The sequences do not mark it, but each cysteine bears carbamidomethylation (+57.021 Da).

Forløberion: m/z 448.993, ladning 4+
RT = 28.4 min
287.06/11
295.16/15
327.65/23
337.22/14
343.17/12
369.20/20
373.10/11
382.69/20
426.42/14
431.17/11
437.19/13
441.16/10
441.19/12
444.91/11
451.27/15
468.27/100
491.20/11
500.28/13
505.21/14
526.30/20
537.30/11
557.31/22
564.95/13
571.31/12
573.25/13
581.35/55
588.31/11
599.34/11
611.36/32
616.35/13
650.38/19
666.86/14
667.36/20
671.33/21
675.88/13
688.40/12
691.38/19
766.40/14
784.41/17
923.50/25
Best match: VDDLEGLKENVIVGHR
Conf.: 90%
Intensity explained: 43%
Backbone bonds with an ion: 7 of 15
Protein: DNA-directed RNA polymerase subunit beta' (rpoC, A0A444W0W1)
Location: 1409-1424
Observed mass: 1791.943 Da
Stretches of unproven order: V1-L4, G6-L7, E9-V11, G14-R16
Fragment ions: 295.16: y2-NH3 | 369.20: y3 | 468.27: y4 | 526.30: y9++ | 581.35: y5 | 611.36: y11++ | 666.86: y12-H2O++ | 667.36: y12-NH3++ | 675.88: y12++ | 923.50: y8

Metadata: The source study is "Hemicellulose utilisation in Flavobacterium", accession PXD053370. The sample material stems from Flavobacterium sp. F52. Sample conditions: material: whole cells; medium: minimal A medium with glucose. The peptides result from digestion with trypsin. Instrument of acquisition: Orbitrap Fusion.